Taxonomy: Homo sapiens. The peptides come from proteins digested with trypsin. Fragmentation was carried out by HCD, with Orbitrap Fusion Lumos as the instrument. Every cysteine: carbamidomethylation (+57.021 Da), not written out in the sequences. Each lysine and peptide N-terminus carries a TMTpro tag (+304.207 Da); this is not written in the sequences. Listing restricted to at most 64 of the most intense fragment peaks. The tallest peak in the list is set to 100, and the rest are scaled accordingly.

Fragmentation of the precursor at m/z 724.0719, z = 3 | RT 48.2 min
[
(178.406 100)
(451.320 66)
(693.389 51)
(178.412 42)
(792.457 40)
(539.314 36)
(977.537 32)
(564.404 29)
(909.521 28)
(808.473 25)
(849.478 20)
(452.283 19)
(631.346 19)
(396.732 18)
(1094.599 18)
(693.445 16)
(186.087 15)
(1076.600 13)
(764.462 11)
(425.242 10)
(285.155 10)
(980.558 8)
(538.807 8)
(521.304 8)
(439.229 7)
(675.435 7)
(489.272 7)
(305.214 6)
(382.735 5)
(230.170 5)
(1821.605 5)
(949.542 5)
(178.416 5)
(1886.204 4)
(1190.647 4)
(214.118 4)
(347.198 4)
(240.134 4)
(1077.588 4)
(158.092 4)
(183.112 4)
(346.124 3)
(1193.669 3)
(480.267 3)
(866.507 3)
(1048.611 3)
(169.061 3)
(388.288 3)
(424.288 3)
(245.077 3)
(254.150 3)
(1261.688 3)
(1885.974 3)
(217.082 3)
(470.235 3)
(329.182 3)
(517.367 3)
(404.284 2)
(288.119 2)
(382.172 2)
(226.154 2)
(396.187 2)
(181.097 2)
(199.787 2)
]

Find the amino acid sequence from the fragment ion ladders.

The neutral mass is 2169.194 Da for the 3+ precursor at m/z 724.0719.

The y ladder begins at 19.018 (water plus a proton) and is read from the C-terminus:
y1 451.320: +432.302 = K(+304.21)
y2 564.404: +113.084 = L/I
y3 693.445: +129.041 = E
y4 808.473: +115.028 = D
y5 909.521: +101.048 = T
y6 980.558: +71.037 = A
y7 1094.599: +114.041 = N
y8 1193.669: +99.070 = V
Last y ion to whole peptide (MH+): 976.53 = an unresolved gap

The b ladder begins at 1.007 (a proton) and is read from the N-terminus:
b1 452.283: +451.276 = F with the terminal +304.21
b2 539.314: +87.031 = S
b4 693.389: +154.075 = maybe G + P; order not shown
b5 792.457: +99.068 = V
b6 849.478: +57.021 = G
b7 977.537: +128.059 = Q
b8 1076.600: +99.063 = V
b9 1190.647: +114.047 = N
b10 1261.688: +71.041 = A

Together the steps give FS(154.075 Da)VGQVNATDELK, with each open stretch written as its mass. Mass does not tell L from I, so L stands for either.

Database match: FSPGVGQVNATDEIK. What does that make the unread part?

Gap 154.075 -> PG (154.074)
Total: 2169.193 Da calculated, 2169.194 Da from the precursor.

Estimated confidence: confident, 99%
Ion assignments: {"y1": 451.320, "y2": 564.404, "y3": 693.445, "y4": 808.473, "y5": 909.521, "y6": 980.558, "y7": 1094.599, "y8": 1193.669, "b1": 452.283, "b2": 539.314, "b4": 693.389, "b5": 792.457, "b6": 849.478, "b7": 977.537, "b8": 1076.600, "b9": 1190.647, "b10": 1261.688, "y3-18": 675.435, "b2-18": 521.304, "a1": 424.288, "a5": 764.462, "a7": 949.542, "a8": 1048.611, "GQ-28 internal": 158.092, "GQ internal": 186.087, "VN internal": 214.118, "TD internal": 217.082, "DE internal": 245.077, "PGV internal": 254.150, "VGQ internal": 285.155, "ATD internal": 288.119, "TDE internal": 346.124, "PGVGQ internal": 439.229, "intact tag": 305.214}